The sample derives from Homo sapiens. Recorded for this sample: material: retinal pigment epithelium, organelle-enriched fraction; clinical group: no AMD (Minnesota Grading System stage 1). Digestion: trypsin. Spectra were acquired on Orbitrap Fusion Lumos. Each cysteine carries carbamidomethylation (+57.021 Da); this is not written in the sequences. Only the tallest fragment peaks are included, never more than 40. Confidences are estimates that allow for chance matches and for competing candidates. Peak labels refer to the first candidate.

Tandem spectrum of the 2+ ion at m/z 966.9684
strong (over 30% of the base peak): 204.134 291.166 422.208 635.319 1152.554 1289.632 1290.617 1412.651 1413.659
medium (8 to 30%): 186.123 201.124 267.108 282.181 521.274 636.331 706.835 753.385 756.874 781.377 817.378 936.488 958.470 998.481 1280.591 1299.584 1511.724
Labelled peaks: 291.17 y3, 422.21 y4, 1152.55 y11, 204.13 y2, 1413.66 b13 M+1, 1289.63 y12, 635.32 y6, 1412.65 b13, 753.39 a7, 186.12 y2-H2O, 201.12 b2, 1511.72 b14, 958.47 precursor-NH3^2, 1280.59 b12-H2O, 936.49 y9, 781.38 b7, 521.27 y5, 282.18 b3-H2O, 706.84 b13^2, 817.38 y15^2, 267.11 internal EH
Shortlist:
1. ISVTNEHSESTLNVMSGK, probability 99%
Chemical formula: C79H133N23O31S
Error: -1.9 ppm
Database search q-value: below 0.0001
Protein: Phosphatidylinositol 4-kinase alpha (PI4KA, P42356)
Organism: Homo sapiens
Residues the ladder does not order: I1-S2, T4-E6, S8-E9, S10-L12, G17-K18